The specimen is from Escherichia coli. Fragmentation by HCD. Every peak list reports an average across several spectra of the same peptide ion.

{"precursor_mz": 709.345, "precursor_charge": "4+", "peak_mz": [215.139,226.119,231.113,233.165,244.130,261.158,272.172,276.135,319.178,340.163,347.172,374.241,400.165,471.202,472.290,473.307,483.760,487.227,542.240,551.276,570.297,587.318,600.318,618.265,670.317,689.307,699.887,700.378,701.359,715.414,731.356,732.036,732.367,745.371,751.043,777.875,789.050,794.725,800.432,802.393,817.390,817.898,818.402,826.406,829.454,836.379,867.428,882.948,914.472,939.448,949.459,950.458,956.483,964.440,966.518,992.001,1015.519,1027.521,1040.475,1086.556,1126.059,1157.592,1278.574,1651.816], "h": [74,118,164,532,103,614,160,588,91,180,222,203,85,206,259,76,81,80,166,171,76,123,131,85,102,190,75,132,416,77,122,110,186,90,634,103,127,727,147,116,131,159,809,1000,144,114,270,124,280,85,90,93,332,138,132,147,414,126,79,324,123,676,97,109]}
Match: GAFAMGGM(ox)A(me3)AFIPSKDEEHNNQVLNK 0.65; alternatively GAFAM(ox)GGMA(me3)AFIPSKDEEHNNQVLNK 0.35
These differ only in where the modification sits.
Taxon: Escherichia coli
Marked peaks, taking the likeliest candidate: 261.158 y2 | 374.241 y3 | 473.307 y4 | 715.414 y6 | 829.454 y7 | 966.518 y8 | 483.760 y8++ | 670.317 y11++ | 777.875 y13++ | 1651.816 y14 | 826.406 y14++ | 551.276 y14+++ | 882.948 y15++ | 956.483 y16++ | 992.001 y17++ | 276.135 b3 | 347.172 b4 | 244.130 y2-NH3 | 817.898 y14-NH3++ | 319.178 a4